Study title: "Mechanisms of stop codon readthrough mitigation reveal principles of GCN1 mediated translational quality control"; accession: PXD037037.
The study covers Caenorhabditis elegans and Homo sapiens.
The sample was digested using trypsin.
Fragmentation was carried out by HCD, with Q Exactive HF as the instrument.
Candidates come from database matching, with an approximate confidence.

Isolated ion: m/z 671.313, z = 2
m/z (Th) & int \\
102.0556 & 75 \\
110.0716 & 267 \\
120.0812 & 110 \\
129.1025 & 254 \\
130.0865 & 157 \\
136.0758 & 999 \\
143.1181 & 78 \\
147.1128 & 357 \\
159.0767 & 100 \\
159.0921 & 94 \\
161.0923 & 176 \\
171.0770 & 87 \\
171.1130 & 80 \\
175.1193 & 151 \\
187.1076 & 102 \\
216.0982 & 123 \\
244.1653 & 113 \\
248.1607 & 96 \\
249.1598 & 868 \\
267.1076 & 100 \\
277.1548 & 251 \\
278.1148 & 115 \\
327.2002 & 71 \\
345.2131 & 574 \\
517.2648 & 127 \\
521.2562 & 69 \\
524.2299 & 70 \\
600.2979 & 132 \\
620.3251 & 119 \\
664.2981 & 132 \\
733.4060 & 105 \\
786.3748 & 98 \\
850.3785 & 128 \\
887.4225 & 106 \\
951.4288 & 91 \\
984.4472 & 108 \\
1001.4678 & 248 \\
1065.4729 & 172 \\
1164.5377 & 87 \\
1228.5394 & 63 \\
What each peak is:
ion	m/z
y1 +K	147.1128
y2 +T	248.1607
y3 +P	345.2131
y5 +GD	517.2648
y6 +M(ox)	664.2981
y7 +W	850.3785
y8 +T	951.4288
y9 +N	1065.4729
y10 +Y	1228.5394
b2 +IY	277.1548
y1-H2O	129.1025
y1-NH3	130.0865
y3-H2O	327.2002
y6-CH4SO	600.2979
y7-CH4SO	786.3748
y8-CH4SO	887.4225
y9-CH4SO	1001.4678
y9-H2O 2+	524.2299
y10-CH4SO	1164.5377
a2	249.1598
internal NT	216.0982
internal YN	278.1148
imm. Y	136.0758
imm. W	159.0921
Candidates, best first:
#1 IYNTWM(ox)GDPTK [0.99]
Mods: oxidation on M6 | Theoretical neutral mass: 1340.6071 Da | Share of listed intensity explained: 75% | Bond coverage: 9 of 10 | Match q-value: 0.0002 | From protein: Probable 4-aminobutyrate aminotransferase, mitochondrial (gta-1, Q21217) | Protein's organism: Caenorhabditis elegans | Precursor neutral mass: 1340.611 Da | Stretches of unproven order: G7-D8